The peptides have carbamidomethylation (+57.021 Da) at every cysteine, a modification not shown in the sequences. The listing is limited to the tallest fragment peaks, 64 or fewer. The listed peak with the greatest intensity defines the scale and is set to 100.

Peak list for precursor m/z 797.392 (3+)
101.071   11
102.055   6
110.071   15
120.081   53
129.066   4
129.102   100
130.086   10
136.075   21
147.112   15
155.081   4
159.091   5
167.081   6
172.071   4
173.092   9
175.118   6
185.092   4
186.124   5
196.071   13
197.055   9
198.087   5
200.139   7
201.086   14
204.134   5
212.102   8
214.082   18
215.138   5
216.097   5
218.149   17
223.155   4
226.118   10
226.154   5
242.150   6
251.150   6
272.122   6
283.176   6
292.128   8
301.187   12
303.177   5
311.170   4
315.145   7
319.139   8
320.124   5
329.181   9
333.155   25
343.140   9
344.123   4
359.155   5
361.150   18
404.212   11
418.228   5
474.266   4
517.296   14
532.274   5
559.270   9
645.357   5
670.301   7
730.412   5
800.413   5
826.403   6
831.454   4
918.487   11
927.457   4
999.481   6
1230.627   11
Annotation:
m/z 147.112: y1
m/z 218.149: y2
m/z 404.212: y4
m/z 517.296: y5
m/z 730.412: y7
m/z 831.454: y8
m/z 918.487: y9
m/z 1230.627: y12
m/z 214.082: b2
m/z 361.150: b3
m/z 129.102: y1-18
m/z 130.086: y1-17
m/z 200.139: y2-18
m/z 329.181: y3-18
m/z 196.071: b2-18
m/z 197.055: b2-17
m/z 343.140: b3-18
m/z 344.123: b3-17
m/z 129.066: a1
m/z 333.155: a3
m/z 359.155: internal KDD
m/z 101.071: immonium Q
m/z 102.055: immonium E
m/z 120.081: immonium F
First choice: [Acetyl]-NGFIQSLKDDPSQSTNVLGEAK (very weak)

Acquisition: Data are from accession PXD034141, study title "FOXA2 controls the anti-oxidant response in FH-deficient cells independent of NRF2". The sample derives from Mus musculus. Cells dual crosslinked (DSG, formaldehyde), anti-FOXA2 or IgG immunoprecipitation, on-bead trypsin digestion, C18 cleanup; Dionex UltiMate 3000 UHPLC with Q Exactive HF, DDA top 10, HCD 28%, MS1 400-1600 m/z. Sample details: strain: Fh1-/- clone 1 cell line; material: cells; genotype: Fh1 knockout; time: 48 hours culture; extract: RIME immunoprecipitation, on-bead tryptic digest. enzyme=trypsin. Measured on Q Exactive HF (HCD).